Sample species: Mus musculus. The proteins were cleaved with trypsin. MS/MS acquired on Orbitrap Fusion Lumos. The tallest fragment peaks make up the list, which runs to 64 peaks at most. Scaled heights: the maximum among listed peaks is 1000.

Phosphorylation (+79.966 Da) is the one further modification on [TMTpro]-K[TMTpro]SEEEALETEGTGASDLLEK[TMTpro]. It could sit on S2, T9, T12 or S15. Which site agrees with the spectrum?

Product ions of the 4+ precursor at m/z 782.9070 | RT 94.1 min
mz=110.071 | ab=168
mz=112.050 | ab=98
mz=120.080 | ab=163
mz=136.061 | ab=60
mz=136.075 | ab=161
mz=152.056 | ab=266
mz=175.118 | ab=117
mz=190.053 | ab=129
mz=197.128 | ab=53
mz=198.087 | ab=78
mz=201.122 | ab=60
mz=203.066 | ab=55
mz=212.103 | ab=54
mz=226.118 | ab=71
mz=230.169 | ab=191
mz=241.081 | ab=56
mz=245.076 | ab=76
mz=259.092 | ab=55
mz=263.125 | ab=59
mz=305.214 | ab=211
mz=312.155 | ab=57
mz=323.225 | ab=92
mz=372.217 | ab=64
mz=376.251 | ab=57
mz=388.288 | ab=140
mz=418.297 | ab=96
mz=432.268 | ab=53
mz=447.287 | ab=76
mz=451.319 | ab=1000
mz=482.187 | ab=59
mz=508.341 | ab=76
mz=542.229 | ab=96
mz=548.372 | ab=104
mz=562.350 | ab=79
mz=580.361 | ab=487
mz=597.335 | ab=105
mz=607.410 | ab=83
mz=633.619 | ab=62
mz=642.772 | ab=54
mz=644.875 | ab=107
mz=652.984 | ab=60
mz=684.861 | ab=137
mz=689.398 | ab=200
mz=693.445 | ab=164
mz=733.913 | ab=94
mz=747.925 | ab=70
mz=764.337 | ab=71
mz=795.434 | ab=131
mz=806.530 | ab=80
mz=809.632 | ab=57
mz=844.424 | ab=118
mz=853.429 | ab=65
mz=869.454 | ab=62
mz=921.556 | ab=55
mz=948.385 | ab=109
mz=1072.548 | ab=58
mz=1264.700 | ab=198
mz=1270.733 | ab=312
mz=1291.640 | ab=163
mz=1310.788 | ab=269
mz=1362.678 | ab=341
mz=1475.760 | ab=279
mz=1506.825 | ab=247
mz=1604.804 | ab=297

The evidence from b(5) at 1291.640, b(6) at 1362.678 and b(7) at 1475.760 fits S2 and not T9. Compatible with b(5) at 1291.640, b(6) at 1362.678 and b(7) at 1475.760: S2. Not compatible: T12. It is S2, and not S15, that fits b(5) at 1291.640, b(6) at 1362.678 and b(7) at 1475.760. S2 bears the modification, and the peptide is [TMTpro]-K[TMTpro]S[Phospho]EEEALETEGTGASDLLEK[TMTpro].

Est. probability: 0.99
Ions assigned:
m/z 451.319: y(1)
m/z 580.361: y(2)
m/z 693.445: y(3)
m/z 806.530: y(4)
m/z 921.556: y(5)
m/z 1291.640: b(5)
m/z 1362.678: b(6)
m/z 1475.760: b(7)
m/z 1604.804: b(8)
m/z 853.429: b(9)^2+
m/z 562.350: y(2)-H2O
m/z 597.335: b(5)-H3PO4^2+
m/z 1264.700: b(6)-H3PO4
m/z 689.398: b(7)-H3PO4^2+
m/z 1506.825: b(8)-H3PO4
m/z 844.424: b(9)-H2O^2+
m/z 203.066: internal SD
m/z 241.081: internal EE-H2O
m/z 259.092: internal EE
m/z 305.214: whole tag